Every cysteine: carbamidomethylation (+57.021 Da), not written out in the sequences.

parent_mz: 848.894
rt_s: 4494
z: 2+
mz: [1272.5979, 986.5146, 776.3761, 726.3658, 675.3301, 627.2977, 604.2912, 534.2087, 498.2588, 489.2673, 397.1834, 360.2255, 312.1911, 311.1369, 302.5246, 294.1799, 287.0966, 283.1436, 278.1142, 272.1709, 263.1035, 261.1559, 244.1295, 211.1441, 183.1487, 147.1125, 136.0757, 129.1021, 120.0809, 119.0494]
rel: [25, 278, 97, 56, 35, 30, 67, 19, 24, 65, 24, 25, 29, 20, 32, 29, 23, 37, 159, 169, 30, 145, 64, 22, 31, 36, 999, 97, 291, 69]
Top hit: GGYFDGNPLTADEVNK
Chance of being right: 0.99
Elemental formula: C74H109N19O27; Calculated mass: 1695.7740 Da; Bonds covered: 10 of 15; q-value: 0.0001
Matched peaks:
- y1 +K, 147.1125
- y2 +N, 261.1559
- y3 +V, 360.2255
- y4 +E, 489.2673
- y5 +D, 604.2912
- y6 +A, 675.3301
- y7 +T, 776.3761
- y9 +PL, 986.5146
- y12 +DGN, 1272.5979
- b3 +GGY, 278.1142
- y1-H2O, 129.1021
- y2-NH3, 244.1295
- internal PL-CO, 183.1487
- internal PL, 211.1441
- internal FD, 263.1035
- internal YF-CO, 283.1436
- internal DGN, 287.0966
- internal PLT-H2O, 294.1799
- internal YF, 311.1369
- internal PLT, 312.1911
- internal PLTAD, 498.2588
- internal PLTADE, 627.2977
- immonium F, 120.0809
- immonium Y, 136.0757

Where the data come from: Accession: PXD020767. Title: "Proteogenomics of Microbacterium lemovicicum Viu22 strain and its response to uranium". Biological source: Microbacterium sp. LEw-1055. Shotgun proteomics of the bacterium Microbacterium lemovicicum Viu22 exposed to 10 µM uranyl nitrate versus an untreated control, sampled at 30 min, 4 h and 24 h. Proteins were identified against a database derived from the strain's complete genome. Sample details: strain: Viu22. Digested with trypsin. The spectra were recorded on Q Exactive HF.